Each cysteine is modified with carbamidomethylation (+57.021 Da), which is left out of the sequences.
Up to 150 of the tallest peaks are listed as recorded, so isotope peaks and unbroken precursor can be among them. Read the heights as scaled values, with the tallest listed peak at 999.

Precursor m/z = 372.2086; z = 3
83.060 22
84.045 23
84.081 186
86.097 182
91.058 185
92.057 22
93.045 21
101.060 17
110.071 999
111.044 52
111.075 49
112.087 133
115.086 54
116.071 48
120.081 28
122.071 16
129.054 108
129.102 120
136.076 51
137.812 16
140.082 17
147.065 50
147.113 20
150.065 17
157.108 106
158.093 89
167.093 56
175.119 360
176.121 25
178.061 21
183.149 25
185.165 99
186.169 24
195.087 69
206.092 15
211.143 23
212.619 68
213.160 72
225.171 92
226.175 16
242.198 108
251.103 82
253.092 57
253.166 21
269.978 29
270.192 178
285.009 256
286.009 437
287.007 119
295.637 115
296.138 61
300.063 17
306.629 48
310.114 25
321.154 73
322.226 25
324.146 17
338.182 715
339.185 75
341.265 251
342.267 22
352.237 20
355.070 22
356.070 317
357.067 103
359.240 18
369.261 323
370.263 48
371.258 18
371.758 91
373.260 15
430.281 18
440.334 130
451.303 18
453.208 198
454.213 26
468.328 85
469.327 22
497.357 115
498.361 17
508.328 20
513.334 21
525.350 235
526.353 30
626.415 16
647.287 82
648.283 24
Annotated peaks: 175.119 (y1 +R); 338.182 (y2 +Y); 453.208 (y3 +D); 295.637 (y4(2+) +H); 647.287 (y5 +G); 324.146 (y5(2+)); 270.192 (b2 +RL); 369.261 (b3 +V); 468.328 (b4 +V); 525.350 (b5 +G); 157.108 (y1-H2O); 158.093 (y1-NH3); 321.154 (y2-NH3); 253.166 (b2-NH3); 352.237 (b3-NH3); 451.303 (b4-NH3); 508.328 (b5-NH3); 242.198 (a2); 341.265 (a3); 440.334 (a4); 497.357 (a5); 167.093 (internal GH-CO); 185.165 (internal LV-CO); 195.087 (internal GH); 213.160 (internal LV); 253.092 (internal HD); 310.114 (internal GHD); 86.097 (Imm-L/I); 110.071 (Imm-H); 112.087 (Imm-R-NH3); 136.076 (Imm-Y); 111.075 (Imm-H iso1); 176.121 (y1 iso1); 186.169 (internal LV-CO iso1); 296.138 (y4(2+) iso1); 339.185 (y2 iso1); 342.267 (a3 iso1); 370.263 (b3 iso1); 454.213 (y3 iso1); 469.327 (b4 iso1); 498.361 (a5 iso1); 526.353 (b5 iso1)
Best candidate: RLVVGHDYR (prob. 50%) / RIVVGHDYR (prob. 50%)
The sequence fits with Ile and with Leu.
Precursor neutral mass: 1113.604 Da

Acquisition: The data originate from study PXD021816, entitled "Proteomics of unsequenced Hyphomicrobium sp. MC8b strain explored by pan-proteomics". Sample source (organism): Hyphomicrobium sp. MC8b. Sample details: strain: MC8b; material: cells; medium: mineral minimal medium; time: exponential phase; genome: PRJEB40967. Enzyme: trypsin. Instrument of acquisition: Q Exactive HF.